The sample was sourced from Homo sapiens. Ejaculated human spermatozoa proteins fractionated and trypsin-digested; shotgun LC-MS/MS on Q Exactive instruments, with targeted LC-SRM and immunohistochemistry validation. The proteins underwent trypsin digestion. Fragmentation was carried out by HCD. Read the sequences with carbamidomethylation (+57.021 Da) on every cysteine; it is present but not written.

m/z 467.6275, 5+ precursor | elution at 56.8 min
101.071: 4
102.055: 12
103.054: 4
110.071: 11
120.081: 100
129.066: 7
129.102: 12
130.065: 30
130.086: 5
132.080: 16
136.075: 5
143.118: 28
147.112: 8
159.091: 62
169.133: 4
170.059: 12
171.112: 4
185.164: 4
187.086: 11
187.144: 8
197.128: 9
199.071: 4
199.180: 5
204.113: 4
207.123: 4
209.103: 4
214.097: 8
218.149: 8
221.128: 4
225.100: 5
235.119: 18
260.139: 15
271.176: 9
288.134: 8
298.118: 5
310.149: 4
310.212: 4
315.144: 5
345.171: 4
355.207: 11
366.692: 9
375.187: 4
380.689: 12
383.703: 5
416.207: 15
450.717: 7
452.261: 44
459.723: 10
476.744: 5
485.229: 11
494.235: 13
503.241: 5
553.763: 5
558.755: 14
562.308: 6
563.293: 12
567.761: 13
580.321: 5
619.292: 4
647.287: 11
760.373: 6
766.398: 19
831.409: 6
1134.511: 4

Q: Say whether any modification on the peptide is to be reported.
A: No modification to report.

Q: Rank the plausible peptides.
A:
- GIDHSHLASSEFTWWQPHAK (99%)

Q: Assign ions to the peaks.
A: 147.112 y1, 218.149 y2, 355.207 y3, 452.261 y4, 580.321 y5, 766.398 y6, 383.703 y6^2+, 476.744 y7^2+, 171.112 b2, 647.287 b6, 760.373 b7, 380.689 b7^2+, 831.409 b8, 416.207 b8^2+, 459.723 b9^2+, 503.241 b10^2+, 1134.511 b11, 567.761 b11^2+, 129.102 y1-18, 130.086 y1-17, 563.293 y5-17, 375.187 y6-17^2+, 315.144 b6-18^2+, 450.717 b9-18^2+, 494.235 b10-18^2+, 558.755 b11-18^2+, 143.118 a2, 619.292 a6, 207.123 internal PH-28, 209.103 internal HA, 235.119 internal PH, 260.139 internal TW-28, 288.134 internal TW, 101.071 Q immonium, 102.055 E immonium, 110.071 H immonium, 120.081 F immonium, 159.091 W immonium

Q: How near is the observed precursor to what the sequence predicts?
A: The deviation from the calculated m/z of 467.6268 is +1.4 ppm.

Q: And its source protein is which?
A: Spermatogenesis-associated protein 31D1 (SPATA31D1, Q6ZQQ2), residues 345 to 364.

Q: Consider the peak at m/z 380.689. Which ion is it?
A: m/z 380.689 represents b7^2+, namely the first 7 residues (GIDHSHL), charge 2+.

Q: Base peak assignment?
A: Peak at m/z 120.081, assigned F immonium: the immonium ion of phenylalanine.